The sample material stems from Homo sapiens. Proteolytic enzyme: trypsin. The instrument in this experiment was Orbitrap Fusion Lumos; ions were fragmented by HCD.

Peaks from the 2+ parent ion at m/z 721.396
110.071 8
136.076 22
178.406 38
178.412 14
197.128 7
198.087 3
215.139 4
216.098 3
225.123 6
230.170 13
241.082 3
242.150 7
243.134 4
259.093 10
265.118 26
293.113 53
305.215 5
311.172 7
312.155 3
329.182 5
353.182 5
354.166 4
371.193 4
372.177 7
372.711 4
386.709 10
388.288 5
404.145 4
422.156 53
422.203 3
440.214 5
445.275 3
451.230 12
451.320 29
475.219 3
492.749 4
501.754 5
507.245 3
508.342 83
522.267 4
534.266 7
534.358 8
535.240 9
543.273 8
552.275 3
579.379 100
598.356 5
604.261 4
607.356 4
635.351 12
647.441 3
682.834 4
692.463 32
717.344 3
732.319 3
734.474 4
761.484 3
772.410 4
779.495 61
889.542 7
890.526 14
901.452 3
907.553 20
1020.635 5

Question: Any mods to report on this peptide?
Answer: Modified: yes (a TMTpro tag on K10).

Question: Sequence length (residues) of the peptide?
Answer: 10 amino acid residues.

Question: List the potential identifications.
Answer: YEELQSLAGK(+304.21), very high

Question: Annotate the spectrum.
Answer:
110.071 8 ?
136.076 22 immonium Y
178.406 38 ?
178.412 14 ?
197.128 7 ?
198.087 3 internal QS-H2O
215.139 4 internal EL-CO
216.098 3 internal QS
225.123 6 internal EL-H2O
230.170 13 ?
241.082 3 internal EE-H2O
242.150 7 internal LQ
243.134 4 internal EL
259.093 10 internal EE
265.118 26 a2
293.113 53 b2
305.215 5 tag ion
311.172 7 internal LQS-H2O
312.155 3 ?
329.182 5 internal LQS
353.182 5 internal ELQ-H2O
354.166 4 internal EEL-H2O
371.193 4 internal ELQ
372.177 7 internal EEL
372.711 4 ?
386.709 10 ?
388.288 5 ?
404.145 4 b3-H2O
422.156 53 b3
422.203 3 ?
440.214 5 ?
445.275 3 y6-H2O^2
451.230 12 ?
451.320 29 y1
475.219 3 ?
492.749 4 ?
501.754 5 ?
507.245 3 a4
508.342 83 y2
522.267 4 ?
534.266 7 ?
534.358 8 ?
535.240 9 b4
543.273 8 ?
552.275 3 ?
579.379 100 y3
598.356 5 ?
604.261 4 ?
607.356 4 ?
635.351 12 ?
647.441 3 ?
682.834 4 ?
692.463 32 y4
717.344 3 ?
732.319 3 b6-H2O
734.474 4 ?
761.484 3 y5-H2O
772.410 4 ?
779.495 61 y5
889.542 7 y6-H2O
890.526 14 y6-NH3
901.452 3 ?
907.553 20 y6
1020.635 5 y7